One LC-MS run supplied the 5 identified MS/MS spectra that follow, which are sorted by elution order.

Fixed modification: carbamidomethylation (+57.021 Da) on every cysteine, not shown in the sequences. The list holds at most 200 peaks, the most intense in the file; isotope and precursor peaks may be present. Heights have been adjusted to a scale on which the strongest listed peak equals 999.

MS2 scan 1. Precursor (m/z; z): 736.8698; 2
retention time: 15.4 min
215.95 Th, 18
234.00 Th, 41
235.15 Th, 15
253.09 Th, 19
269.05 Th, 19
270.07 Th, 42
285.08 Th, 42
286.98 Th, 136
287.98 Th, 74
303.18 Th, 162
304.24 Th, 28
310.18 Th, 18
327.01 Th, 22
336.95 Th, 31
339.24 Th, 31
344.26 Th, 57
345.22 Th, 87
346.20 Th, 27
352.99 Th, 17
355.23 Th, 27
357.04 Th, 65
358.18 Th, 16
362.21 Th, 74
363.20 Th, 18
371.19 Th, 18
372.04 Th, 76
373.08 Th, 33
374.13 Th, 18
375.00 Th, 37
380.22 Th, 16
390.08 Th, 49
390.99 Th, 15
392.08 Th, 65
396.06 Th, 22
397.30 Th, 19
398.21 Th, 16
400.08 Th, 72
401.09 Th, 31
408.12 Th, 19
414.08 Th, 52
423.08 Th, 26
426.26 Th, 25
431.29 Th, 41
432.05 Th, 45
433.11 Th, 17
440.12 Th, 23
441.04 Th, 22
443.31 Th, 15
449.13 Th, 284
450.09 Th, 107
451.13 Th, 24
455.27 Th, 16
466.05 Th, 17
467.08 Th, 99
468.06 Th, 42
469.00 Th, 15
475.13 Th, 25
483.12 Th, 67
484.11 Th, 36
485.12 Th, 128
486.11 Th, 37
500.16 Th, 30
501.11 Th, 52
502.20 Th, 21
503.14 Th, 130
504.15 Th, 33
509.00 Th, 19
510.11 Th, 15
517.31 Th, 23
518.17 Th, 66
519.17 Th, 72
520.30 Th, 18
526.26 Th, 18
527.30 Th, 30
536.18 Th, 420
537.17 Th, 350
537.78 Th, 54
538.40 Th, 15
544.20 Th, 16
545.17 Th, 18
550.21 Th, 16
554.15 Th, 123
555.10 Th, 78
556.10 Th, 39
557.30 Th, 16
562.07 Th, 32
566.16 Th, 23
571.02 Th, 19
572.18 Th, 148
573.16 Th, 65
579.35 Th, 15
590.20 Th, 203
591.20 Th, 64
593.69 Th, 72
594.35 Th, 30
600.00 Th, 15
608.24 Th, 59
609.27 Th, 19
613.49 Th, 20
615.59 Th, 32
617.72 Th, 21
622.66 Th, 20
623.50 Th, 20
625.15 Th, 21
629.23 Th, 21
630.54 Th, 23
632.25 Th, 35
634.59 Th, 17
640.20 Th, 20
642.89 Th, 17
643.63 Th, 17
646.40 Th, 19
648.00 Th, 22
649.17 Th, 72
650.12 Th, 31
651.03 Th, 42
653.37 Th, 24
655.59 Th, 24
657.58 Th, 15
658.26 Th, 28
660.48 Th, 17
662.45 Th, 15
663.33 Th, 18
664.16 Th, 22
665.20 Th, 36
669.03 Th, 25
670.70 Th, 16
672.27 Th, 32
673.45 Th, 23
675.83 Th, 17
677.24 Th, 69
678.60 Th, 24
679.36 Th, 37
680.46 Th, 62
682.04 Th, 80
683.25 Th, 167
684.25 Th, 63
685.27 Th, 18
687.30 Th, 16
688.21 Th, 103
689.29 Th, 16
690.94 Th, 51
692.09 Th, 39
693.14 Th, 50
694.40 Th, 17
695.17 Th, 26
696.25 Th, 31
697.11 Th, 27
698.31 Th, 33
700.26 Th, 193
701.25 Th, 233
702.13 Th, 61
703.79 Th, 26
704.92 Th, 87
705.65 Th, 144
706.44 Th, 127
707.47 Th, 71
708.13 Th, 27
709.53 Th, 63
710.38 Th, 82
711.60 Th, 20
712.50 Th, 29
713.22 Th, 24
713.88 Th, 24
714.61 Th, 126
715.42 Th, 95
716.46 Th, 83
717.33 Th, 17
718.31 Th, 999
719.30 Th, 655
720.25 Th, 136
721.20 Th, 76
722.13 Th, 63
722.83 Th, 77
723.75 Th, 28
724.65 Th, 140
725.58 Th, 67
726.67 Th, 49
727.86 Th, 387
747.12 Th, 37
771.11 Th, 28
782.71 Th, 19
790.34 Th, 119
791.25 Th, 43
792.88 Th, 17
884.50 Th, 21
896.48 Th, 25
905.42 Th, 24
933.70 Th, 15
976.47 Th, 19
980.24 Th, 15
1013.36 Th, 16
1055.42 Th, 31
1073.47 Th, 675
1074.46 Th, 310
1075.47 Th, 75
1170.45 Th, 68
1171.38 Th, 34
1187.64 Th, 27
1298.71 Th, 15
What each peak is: 303.18 is y2 +KR | 517.31 is y4 +VD | 632.25 is y5 +D | 790.34 is y7 +AS | 905.42 is y8 +D | 1073.47 is y10 +PA | 286.98 is b3 +TGQ | 683.25 is b7 | 1170.45 is b12 | 701.25 is y6-H2O | 270.07 is b3-NH3 | 727.86 is prec-H2O++ | 684.25 is b7 isotope | 702.13 is y6-H2O isotope | 791.25 is y7 isotope | 1074.46 is y10 isotope | 1171.38 is b12 isotope
Assignment: TGQIPADASDVDKR (0.99)
Mods: none
Monoisotopic mass: 1471.7267 Da
Cleavages seen: 7 of 13
Protein: Pre-pro-metalloprotease PrtV (prtV, Q9KMU6)
Measured neutral mass: 1471.725 Da

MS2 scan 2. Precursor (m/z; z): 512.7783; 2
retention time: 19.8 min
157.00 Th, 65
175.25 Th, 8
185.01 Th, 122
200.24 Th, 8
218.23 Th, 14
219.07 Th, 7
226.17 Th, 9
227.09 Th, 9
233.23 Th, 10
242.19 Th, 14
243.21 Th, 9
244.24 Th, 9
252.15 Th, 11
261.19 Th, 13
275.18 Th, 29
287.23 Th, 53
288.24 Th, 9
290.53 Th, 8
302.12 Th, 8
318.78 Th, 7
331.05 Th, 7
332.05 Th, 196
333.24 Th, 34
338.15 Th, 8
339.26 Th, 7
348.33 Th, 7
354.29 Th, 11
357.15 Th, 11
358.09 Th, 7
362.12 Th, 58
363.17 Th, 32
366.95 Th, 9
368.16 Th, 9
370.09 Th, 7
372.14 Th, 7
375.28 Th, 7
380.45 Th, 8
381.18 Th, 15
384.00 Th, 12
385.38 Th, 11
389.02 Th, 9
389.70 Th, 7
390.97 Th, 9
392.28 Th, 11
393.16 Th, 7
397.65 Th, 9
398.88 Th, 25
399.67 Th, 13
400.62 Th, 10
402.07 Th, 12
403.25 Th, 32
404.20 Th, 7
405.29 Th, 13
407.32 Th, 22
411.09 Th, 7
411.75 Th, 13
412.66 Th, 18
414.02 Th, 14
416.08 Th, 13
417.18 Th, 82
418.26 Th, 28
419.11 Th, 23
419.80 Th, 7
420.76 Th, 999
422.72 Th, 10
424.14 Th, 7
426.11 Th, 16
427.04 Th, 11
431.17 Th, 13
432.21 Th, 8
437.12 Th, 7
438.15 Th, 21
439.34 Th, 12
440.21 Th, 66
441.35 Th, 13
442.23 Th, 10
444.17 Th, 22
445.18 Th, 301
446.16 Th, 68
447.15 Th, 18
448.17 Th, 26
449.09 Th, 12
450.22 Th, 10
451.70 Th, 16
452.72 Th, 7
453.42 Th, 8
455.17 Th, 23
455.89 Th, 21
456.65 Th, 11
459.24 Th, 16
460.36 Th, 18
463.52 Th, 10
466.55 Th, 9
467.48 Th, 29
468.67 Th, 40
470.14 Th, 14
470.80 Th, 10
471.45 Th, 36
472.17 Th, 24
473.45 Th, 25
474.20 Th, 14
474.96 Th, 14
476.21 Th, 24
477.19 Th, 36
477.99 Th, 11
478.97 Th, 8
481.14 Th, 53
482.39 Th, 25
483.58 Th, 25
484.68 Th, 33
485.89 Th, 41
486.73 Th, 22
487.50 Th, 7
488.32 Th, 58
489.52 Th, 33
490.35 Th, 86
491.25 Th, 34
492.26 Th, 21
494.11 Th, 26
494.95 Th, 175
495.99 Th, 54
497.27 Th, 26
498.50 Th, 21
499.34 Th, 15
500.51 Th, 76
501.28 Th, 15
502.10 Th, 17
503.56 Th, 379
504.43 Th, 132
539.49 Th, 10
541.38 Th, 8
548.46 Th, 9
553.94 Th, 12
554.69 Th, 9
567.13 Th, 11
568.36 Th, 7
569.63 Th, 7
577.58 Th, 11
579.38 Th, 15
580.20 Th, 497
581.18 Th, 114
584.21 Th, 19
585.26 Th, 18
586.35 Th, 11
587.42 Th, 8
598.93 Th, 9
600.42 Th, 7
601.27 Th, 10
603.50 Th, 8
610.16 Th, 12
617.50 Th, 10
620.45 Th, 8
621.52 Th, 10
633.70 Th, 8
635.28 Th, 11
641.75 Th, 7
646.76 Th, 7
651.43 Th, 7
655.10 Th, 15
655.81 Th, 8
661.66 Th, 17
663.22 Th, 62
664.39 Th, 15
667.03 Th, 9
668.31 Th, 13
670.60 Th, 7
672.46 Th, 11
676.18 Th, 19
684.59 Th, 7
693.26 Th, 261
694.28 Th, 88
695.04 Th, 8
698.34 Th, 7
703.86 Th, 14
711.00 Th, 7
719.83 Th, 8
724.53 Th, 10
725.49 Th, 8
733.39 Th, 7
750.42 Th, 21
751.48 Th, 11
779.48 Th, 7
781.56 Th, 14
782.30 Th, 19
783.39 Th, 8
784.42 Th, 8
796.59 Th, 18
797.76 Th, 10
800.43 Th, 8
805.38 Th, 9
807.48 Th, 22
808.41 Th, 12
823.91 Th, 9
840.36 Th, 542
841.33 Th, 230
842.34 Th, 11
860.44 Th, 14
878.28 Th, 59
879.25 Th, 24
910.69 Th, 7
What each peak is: 275.18 is y3 +GAK | 362.12 is y4 +S | 580.20 is y6 +AM[+15.9949] | 693.26 is y7 +L | 840.36 is y8 +F | 420.76 is y8++ | 477.19 is y9++ +L | 185.01 is b2 +AL | 332.05 is b3 +F | 445.18 is b4 +L | 663.22 is b6 +AM[+15.9949] | 750.42 is b7 +S | 878.28 is b9 +GA | 157.00 is a2 | 417.18 is a4 | 503.56 is prec-H2O++ | 446.16 is b4 isotope | 581.18 is y6 isotope | 664.39 is b6 isotope | 694.28 is y7 isotope | 751.48 is b7 isotope | 841.33 is y8 isotope | 879.25 is b9 isotope
Assignment: ALFLAM[+15.9949]SGAK (0.99)
Mods: oxidation on M6
Monoisotopic mass: 1023.5423 Da
Cleavages seen: 7 of 9
Measured neutral mass: 1023.542 Da

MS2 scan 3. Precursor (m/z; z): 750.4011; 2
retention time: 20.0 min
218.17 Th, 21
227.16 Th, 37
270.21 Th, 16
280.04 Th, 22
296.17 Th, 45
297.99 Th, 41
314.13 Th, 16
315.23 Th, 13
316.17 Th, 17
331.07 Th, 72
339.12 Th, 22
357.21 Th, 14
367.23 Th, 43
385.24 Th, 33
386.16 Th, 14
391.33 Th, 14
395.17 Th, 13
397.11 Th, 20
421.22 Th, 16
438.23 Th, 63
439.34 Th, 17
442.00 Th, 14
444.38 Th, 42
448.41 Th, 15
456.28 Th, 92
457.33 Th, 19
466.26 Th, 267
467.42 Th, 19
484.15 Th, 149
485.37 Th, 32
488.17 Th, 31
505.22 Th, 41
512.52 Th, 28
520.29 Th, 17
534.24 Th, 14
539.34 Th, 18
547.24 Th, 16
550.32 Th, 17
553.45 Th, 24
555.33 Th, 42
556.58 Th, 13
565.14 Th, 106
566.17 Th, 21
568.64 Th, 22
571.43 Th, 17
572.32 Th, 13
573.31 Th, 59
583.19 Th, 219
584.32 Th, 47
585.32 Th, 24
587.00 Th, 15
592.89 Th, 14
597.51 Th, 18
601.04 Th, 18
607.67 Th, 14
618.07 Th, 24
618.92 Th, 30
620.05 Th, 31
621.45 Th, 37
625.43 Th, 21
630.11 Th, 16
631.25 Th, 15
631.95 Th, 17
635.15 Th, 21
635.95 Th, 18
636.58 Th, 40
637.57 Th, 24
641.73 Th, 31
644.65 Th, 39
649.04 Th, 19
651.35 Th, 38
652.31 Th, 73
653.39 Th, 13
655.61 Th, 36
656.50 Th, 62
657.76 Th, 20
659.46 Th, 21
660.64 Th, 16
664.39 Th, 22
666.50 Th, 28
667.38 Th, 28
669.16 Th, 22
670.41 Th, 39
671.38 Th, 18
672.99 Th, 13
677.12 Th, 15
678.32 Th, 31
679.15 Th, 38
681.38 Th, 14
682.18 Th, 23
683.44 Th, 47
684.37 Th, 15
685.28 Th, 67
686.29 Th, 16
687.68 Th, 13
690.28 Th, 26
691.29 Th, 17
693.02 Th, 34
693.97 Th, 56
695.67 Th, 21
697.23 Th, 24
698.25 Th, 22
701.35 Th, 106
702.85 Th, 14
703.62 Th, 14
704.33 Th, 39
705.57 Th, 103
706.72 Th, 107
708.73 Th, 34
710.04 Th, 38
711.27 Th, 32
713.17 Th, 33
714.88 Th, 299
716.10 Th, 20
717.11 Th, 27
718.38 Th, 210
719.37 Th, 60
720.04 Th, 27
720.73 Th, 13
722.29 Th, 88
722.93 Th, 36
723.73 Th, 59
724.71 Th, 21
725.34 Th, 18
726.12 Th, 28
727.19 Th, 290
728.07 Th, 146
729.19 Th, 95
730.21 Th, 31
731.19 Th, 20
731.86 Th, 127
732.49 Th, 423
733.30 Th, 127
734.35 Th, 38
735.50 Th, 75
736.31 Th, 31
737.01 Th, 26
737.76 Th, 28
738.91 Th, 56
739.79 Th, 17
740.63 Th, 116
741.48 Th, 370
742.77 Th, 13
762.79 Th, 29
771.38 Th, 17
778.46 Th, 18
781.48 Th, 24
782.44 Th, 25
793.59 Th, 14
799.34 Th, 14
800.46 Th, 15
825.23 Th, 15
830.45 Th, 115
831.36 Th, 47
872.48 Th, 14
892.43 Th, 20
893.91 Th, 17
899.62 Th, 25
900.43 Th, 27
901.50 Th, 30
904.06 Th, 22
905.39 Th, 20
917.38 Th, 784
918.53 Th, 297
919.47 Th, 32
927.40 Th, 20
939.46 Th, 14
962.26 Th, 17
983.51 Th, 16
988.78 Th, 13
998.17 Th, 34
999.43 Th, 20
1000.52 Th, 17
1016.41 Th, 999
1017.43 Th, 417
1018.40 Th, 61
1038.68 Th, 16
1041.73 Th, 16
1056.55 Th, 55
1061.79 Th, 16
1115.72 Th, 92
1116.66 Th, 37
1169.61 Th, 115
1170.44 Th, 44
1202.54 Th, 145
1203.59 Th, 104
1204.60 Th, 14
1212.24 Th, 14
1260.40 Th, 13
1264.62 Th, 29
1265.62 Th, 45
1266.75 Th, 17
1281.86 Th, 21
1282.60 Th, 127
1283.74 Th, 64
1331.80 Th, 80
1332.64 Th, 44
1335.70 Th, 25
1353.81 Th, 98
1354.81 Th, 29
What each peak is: 218.17 is y2 +AK | 331.07 is y3 +I | 444.38 is y4 +L | 573.31 is y5 +E | 701.35 is y6 +Q | 830.45 is y7 +E | 917.38 is y8 +S | 1016.41 is y9 +V | 1115.72 is y10 +V | 1202.54 is y11 +S | 1331.80 is y12 +E | 714.88 is y13++ +P | 297.99 is b3 +APE | 484.15 is b5 +SV | 583.19 is b6 +V | 927.40 is b9 +SEQ | 1169.61 is b11 +EL | 1282.60 is b12 +I | 900.43 is y8-NH3 | 280.04 is b3-H2O | 466.26 is b5-H2O | 565.14 is b6-H2O | 652.31 is b7-H2O | 1264.62 is b12-H2O | 1265.62 is b12-NH3 | 456.28 is a5 | 741.48 is prec-H2O++ | 467.42 is b5-H2O isotope | 566.17 is b6-H2O isotope | 584.32 is b6 isotope | 653.39 is b7-H2O isotope | 831.36 is y7 isotope | 918.53 is y8 isotope | 1017.43 is y9 isotope | 1116.66 is y10 isotope | 1170.44 is b11 isotope | 1203.59 is y11 isotope | 1266.75 is b12-NH3 isotope | 1283.74 is b12 isotope | 1332.64 is y12 isotope
Assignment: APESVVSEQELIAK (0.99)
Mods: none
Monoisotopic mass: 1498.7879 Da
Cleavages seen: 12 of 13
Measured neutral mass: 1498.788 Da

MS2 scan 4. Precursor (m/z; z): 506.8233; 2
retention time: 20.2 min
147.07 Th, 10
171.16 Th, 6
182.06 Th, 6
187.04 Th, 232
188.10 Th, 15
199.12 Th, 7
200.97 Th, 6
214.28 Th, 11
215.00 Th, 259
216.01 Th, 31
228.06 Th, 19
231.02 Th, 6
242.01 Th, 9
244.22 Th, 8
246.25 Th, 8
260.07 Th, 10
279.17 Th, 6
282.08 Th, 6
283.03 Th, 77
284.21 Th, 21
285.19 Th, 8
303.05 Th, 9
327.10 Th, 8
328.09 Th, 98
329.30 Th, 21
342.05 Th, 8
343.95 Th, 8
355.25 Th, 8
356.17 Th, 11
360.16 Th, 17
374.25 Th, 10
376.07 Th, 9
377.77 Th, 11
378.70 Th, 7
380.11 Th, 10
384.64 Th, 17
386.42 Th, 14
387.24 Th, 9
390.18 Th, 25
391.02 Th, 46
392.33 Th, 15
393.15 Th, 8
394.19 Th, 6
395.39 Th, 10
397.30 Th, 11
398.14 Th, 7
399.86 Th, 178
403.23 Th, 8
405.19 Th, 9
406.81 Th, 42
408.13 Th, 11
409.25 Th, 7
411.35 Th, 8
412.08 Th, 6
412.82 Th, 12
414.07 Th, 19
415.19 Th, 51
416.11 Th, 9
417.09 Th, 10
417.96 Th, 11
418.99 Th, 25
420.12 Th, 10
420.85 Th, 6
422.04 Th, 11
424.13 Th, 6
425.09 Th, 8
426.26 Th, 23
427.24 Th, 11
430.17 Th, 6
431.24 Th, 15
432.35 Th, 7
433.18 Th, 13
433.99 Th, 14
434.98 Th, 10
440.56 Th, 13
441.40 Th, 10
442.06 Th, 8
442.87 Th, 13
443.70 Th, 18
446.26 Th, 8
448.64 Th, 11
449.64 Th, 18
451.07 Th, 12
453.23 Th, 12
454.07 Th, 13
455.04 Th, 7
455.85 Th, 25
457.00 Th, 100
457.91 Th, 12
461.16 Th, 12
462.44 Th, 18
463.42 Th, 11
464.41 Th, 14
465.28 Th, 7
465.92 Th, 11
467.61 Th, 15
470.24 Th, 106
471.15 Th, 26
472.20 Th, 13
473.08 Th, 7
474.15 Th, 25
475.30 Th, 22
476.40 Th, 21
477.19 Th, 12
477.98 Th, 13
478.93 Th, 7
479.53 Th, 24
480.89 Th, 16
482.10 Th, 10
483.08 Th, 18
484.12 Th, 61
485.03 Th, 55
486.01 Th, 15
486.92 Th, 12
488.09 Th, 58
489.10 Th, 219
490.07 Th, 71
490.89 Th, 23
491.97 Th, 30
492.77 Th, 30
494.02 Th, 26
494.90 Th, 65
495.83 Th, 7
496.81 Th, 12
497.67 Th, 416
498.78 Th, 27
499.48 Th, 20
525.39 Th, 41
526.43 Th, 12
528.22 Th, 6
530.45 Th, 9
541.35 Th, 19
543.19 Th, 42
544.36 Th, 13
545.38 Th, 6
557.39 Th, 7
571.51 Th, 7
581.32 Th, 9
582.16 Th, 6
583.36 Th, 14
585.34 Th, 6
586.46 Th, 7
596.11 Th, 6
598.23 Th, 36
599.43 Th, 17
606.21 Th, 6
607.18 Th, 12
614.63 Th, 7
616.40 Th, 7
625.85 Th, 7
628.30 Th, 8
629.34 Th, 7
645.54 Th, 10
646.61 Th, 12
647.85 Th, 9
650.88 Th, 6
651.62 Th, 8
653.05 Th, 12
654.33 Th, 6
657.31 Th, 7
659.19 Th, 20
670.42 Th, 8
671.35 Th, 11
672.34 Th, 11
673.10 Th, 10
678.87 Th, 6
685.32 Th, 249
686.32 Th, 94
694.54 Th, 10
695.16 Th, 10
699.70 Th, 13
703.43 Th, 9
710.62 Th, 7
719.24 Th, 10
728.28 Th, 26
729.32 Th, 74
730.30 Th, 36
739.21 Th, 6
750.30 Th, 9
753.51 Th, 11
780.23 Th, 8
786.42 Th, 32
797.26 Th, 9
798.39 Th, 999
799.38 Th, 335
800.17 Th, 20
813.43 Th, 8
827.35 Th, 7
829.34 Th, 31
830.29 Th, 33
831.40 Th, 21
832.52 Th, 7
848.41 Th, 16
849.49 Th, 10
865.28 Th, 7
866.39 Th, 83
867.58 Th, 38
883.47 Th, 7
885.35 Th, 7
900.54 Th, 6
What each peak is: 470.24 is y4 | 598.23 is y5 +Q | 685.32 is y6 +S | 798.39 is y7 +I | 399.86 is y7++ | 215.00 is b2 +TI | 328.09 is b3 +I | 415.19 is b4 +S | 543.19 is b5 +Q | 866.39 is b8 +PLI | 187.04 is a2 | 497.67 is prec-H2O++ | 416.11 is b4 isotope | 471.15 is y4 isotope | 544.36 is b5 isotope | 599.43 is y5 isotope | 686.32 is y6 isotope | 799.38 is y7 isotope | 867.58 is b8 isotope
Assignment: TIISQPLIK (0.99)
Mods: none
Monoisotopic mass: 1011.6328 Da
Cleavages seen: 5 of 8
Measured neutral mass: 1011.632 Da

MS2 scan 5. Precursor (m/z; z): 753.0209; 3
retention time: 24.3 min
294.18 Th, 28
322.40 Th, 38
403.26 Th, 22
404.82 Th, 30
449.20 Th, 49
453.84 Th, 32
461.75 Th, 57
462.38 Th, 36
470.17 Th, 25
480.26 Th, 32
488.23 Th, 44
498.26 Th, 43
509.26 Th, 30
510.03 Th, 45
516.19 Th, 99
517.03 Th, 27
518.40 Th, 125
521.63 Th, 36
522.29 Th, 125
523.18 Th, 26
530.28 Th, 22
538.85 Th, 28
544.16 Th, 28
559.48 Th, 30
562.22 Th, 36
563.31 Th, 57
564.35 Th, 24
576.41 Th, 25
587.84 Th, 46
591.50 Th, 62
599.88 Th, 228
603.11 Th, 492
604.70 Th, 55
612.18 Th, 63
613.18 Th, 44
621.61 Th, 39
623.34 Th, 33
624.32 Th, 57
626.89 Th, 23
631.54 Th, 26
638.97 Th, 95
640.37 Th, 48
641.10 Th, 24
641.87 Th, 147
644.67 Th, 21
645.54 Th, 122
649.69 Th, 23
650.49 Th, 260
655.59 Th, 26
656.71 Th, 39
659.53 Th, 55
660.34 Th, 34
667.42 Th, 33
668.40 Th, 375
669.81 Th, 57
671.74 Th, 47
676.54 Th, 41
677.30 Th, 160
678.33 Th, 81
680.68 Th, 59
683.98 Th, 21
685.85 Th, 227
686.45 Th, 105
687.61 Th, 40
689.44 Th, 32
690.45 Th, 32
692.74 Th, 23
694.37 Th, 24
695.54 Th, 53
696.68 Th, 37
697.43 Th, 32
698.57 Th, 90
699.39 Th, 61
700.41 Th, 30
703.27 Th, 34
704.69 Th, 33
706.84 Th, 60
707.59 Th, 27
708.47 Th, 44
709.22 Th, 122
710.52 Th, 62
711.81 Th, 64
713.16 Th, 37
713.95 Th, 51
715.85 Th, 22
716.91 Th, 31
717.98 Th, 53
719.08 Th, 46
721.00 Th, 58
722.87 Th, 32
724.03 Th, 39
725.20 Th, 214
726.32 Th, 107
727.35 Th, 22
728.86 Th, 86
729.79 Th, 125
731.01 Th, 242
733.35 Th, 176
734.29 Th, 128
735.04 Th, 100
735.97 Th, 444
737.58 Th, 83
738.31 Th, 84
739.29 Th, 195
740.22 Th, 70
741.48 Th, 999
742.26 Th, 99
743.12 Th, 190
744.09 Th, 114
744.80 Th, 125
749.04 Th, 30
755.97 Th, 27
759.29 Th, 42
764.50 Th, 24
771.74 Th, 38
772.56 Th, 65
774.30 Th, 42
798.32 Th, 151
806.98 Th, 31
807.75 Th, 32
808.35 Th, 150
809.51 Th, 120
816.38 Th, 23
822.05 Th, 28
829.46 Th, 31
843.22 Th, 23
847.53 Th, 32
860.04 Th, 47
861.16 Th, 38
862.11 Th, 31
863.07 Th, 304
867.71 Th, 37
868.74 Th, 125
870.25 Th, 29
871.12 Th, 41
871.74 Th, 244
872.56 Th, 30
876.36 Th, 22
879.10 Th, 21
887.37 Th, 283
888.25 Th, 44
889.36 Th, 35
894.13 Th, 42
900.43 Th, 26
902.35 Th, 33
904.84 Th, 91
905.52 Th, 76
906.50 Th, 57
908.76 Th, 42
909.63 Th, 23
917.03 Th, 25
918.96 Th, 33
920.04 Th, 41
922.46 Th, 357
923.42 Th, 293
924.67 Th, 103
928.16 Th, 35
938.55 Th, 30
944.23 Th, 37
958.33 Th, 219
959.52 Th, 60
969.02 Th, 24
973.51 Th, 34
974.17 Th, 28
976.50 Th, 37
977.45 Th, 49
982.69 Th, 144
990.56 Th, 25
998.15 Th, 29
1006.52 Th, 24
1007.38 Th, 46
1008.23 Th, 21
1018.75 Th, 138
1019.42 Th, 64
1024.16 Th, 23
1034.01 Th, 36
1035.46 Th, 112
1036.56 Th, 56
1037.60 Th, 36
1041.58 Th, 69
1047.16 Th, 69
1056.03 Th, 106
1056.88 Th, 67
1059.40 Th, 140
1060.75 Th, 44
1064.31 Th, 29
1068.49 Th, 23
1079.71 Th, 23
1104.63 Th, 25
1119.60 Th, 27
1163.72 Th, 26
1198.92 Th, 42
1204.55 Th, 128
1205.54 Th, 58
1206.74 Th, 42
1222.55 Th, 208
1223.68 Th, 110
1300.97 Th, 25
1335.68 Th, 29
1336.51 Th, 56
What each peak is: 294.18 is y2 +FK | 522.29 is y4 +DL | 623.34 is y5 +T | 808.35 is y7 +GQ | 922.46 is y8 +N | 1035.46 is y9 +I | 518.40 is y9++ | 599.88 is y10++ +Y | 650.49 is y11++ +T | 685.85 is y12++ +A | 871.74 is y15++ +EEL | 516.19 is b5 | 774.30 is b7 +EE | 887.37 is b8 +L | 958.33 is b9 +A | 1059.40 is b10 +T | 1222.55 is b11 +Y | 668.40 is b12++ +I | 725.20 is b13++ +N | 982.69 is b18++ | 1056.03 is b19++ +F | 603.11 is b11-H2O++ | 744.80 is b14-H2O++ | 733.35 is y6-H2O or y13-H2O++ | 517.03 is b5 isotope | 523.18 is y4 isotope | 888.25 is b8 isotope | 959.52 is b9 isotope | 1036.56 is y9 isotope | 1223.68 is b11 isotope
Assignment: DGDDIEELATYINGQTDLFK (0.99)
Mods: none
Monoisotopic mass: 2256.0434 Da
Cleavages seen: 12 of 19
Protein: Flagellin A (flaA, P0C6C3)
Measured neutral mass: 2256.041 Da

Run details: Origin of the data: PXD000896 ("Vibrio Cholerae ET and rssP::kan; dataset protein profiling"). The sample derives from Vibrio cholerae. Sample details: strain: N16961 (El Tor O1); material: culture supernatant; genotype: wild type; medium: LB broth; fraction: gel segment 10. The proteins were cleaved with trypsin. The mass spectrometer was LTQ Orbitrap Velos. Fragment tolerance: 0.5 m/z.